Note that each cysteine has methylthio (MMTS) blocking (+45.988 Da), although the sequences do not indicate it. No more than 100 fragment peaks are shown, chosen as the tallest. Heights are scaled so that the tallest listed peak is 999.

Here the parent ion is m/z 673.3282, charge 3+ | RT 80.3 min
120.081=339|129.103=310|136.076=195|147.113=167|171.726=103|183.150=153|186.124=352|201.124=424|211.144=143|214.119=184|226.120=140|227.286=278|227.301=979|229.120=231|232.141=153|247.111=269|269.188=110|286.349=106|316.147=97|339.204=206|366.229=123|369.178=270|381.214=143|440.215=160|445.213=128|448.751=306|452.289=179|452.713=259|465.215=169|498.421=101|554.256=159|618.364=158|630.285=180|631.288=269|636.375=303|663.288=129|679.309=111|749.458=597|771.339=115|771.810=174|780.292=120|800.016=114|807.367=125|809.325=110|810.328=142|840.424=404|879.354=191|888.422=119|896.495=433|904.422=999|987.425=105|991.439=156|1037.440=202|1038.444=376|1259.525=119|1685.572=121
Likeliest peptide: LPLGAPSLM[+15.9949]MSPQDVNM[+15.9949]GK, probability 0.90; or LPLGAPSLMM[+15.9949]SPQDVNM[+15.9949]GK, probability 0.05
Same sequence; the site is what is uncertain.
Mods: oxidation on M9 and oxidation on M17 | Matched intensity: 45% | Bonds covered: 10 of 18 | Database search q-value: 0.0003 | Order taken from the database: L1-P2, L3-A5, P6-S7, M10-S11, D14-V15, N16-G18
Assigned peaks (first sequence):
| m/z | ion |
|---|---|
| 147.113 | y1 |
| 465.215 | y4 |
| 679.309 | y6 |
| 807.367 | y7 |
| 904.422 | y8 |
| 452.713 | y8^2+ |
| 211.144 | b2 |
| 452.289 | b5 |
| 636.375 | b7 |
| 749.458 | b8 |
| 896.495 | b9 |
| 129.103 | y1-H2O |
| 186.124 | y2-H2O |
| 840.424 | y8-CH4SO |
| 618.364 | b7-H2O |
| 183.150 | a2 |
| 226.120 | GAP internal |
| 339.204 | PLGA internal |
| 440.215 | PQDV internal |
| 445.213 | PSLM[+15.9949] internal |
| 554.256 | PQDVN internal |
| 663.288 | PSLM[+15.9949]MS internal |

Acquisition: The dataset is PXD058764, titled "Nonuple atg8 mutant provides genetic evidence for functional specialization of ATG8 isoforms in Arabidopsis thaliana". Sample source (organism): Arabidopsis thaliana. Experimental condition: strain: Col-0; material: seedlings, 7-day-old; extract: streptavidin pull-down of biotinylated proteins, on-bead trypsin digest. Enzyme: trypsin. Measured on Orbitrap Exploris 480 (HCD).